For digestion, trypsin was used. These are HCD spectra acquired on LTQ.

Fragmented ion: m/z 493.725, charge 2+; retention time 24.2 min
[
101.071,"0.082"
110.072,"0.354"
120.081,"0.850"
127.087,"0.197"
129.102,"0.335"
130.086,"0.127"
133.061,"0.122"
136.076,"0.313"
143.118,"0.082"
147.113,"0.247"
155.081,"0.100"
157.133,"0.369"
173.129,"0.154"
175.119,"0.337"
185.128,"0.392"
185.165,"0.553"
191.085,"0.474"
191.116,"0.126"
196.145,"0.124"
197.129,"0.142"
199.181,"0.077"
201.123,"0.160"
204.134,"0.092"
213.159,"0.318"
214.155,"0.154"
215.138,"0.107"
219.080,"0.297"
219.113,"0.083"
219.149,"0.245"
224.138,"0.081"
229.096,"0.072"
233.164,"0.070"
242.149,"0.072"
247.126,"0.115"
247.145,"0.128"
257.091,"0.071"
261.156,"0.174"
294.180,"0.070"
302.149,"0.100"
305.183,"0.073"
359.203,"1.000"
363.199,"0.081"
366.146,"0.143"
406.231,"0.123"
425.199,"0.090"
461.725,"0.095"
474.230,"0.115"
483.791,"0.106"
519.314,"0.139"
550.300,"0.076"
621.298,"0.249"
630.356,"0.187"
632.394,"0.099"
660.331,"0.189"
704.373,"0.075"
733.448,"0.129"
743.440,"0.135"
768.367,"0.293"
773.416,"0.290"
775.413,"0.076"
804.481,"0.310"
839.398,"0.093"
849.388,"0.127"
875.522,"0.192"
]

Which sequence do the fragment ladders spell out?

Given a precursor m/z of 493.725 and a charge of 2+, the neutral mass equals 985.435 Da.

y-ion series, C-terminus onward, starting at 19.018 (water plus a proton):
y1 175.119: +156.101 = R
y3 359.203: +184.084 = maybe P + S; order not shown
y4 474.230: +115.027 = D
y5 621.298: +147.068 = F
y6 768.367: +147.069 = F
y7 839.398: +71.031 = A
How far from the last y ion to MH+? 147.04 = M(+15.99)

The b ladder begins at 1.007 (a proton) and is read from the N-terminus:
b2 219.080: +218.073 = maybe A + M(+15.99), or M + S; order not shown
b3 366.146: +147.066 = F

Combined: M[Oxidation]AFFD<gap 184.084>R. These steps give only the mass of each gap.

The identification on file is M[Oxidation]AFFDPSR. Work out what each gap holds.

PS accounts for the 184.084 gap (calc. 184.085).
Calculated mass 985.433 Da; observed 985.435 Da.

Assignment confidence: 0.99
Fragment ions: [(120.081, "F immonium"), (155.081, "b2-CH4SO"), (175.119, "y1"), (191.085, "a2"), (219.080, "b2"), (302.149, "y5-H2O^2"), (359.203, "y3"), (366.146, "b3"), (461.725, "prec-CH4SO^2"), (474.230, "y4"), (621.298, "y5"), (768.367, "y6"), (839.398, "y7")]